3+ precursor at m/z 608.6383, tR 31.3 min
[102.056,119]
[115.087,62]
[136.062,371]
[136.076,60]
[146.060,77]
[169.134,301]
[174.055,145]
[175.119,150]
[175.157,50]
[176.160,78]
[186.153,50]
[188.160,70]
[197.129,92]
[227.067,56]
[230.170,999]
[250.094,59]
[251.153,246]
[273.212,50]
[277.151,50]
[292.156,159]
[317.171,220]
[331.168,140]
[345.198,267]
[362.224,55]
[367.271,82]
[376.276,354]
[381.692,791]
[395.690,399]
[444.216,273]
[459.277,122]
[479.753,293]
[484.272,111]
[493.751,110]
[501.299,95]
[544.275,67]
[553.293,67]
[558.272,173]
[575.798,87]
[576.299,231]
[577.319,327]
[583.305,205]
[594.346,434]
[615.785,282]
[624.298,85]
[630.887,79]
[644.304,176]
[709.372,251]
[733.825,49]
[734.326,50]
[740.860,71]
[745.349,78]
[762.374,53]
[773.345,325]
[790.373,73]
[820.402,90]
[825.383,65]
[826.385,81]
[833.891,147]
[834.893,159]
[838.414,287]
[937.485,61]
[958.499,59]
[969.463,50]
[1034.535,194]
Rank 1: [TMT6plex]-DRC[Carbamidomethyl]EPVEDW[Dioxidation]K[TMT6plex], 90%
Chemical formula: C72[13C]8H124N18[15N]2O26S
Theoretical neutral mass: 1822.8925 Da
Precursor error: +0.3 ppm
Matched intensity: 58%
Bonds covered: 9 of 9
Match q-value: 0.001
Stretches of unproven order: none
Ion assignments: 102.056 is E immonium | 169.134 is int. PV-CO | 197.129 is int. PV | 230.170 is intact tag | 251.153 is b2++ | 331.168 is b3++ | 345.198 is b1 | 376.276 is y1 | 395.690 is b4++ | 444.216 is b5++ | 484.272 is b2-NH3 | 493.751 is b6++ | 501.299 is b2 | 558.272 is b7++ | 577.319 is y2-NH3 | 594.346 is y2 | 615.785 is b8++ | 644.304 is b3-NH3 | 709.372 is y3 | 762.374 is a4 | 773.345 is b4-NH3 | 790.373 is b4 | 820.402 is y4-H2O | 838.414 is y4 | 937.485 is y5 | 969.463 is b6-NH3 | 1034.535 is y6

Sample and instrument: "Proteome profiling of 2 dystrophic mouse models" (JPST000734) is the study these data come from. The sample material stems from Mus musculus. Recorded for this sample: strain: C57BL/6 background; material: tibialis anterior muscle; health: mixed: healthy and Duchenne muscular dystrophy models; time: 16 weeks of age; multiplexed genotypes: wild type, mdx, mdx52 (3 mice each); fraction: IEF fraction 37. The proteins had been digested by trypsin. Data were collected with HCD fragmentation on Q Exactive.